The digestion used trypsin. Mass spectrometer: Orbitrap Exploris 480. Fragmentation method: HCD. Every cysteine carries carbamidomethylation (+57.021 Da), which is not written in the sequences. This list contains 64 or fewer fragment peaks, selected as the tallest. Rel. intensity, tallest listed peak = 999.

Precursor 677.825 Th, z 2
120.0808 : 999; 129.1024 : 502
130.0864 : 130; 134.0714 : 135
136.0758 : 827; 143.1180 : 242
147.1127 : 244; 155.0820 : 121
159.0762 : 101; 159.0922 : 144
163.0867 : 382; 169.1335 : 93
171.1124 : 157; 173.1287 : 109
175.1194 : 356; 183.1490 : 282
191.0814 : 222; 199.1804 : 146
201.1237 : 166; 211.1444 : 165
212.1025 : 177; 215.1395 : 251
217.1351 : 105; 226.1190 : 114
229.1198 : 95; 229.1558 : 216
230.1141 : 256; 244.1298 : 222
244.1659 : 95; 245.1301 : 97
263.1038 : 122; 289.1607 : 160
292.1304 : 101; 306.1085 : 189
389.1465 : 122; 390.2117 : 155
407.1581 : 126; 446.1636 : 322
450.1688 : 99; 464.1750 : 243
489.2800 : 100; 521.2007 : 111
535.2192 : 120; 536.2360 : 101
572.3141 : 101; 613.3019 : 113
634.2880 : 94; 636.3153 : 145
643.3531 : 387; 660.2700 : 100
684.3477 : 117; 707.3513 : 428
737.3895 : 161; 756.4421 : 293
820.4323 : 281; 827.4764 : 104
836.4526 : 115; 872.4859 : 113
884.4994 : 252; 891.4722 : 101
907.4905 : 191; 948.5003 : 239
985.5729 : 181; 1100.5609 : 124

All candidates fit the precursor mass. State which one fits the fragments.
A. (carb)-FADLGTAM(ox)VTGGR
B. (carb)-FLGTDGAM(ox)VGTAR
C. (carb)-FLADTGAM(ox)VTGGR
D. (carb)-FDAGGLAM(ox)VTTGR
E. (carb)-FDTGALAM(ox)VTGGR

Option E, (carb)-FDTGALAM(ox)VTGGR. Matched b and y ions per candidate: 7 for A, 3 for B, 7 for C, 3 for D and 14 for E.

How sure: 0.90
Ion assignments: 175.1194 (y1); 289.1607 (y3); 390.2117 (y4); 489.2800 (y5); 636.3153 (y6); 707.3513 (y7); 820.4323 (y8); 891.4722 (y9); 948.5003 (y10); 191.0814 (b1); 306.1085 (b2); 407.1581 (b3); 464.1750 (b4); 535.2192 (b5); 572.3141 (y6-CH4SO); 643.3531 (y7-CH4SO); 756.4421 (y8-CH4SO); 827.4764 (y9-CH4SO); 884.4994 (y10-CH4SO); 389.1465 (b3-H2O); 446.1636 (b4-H2O); 163.0867 (a1); 212.1025 (TGA-H2O internal); 230.1141 (TGA internal); 120.0808 (imm(F))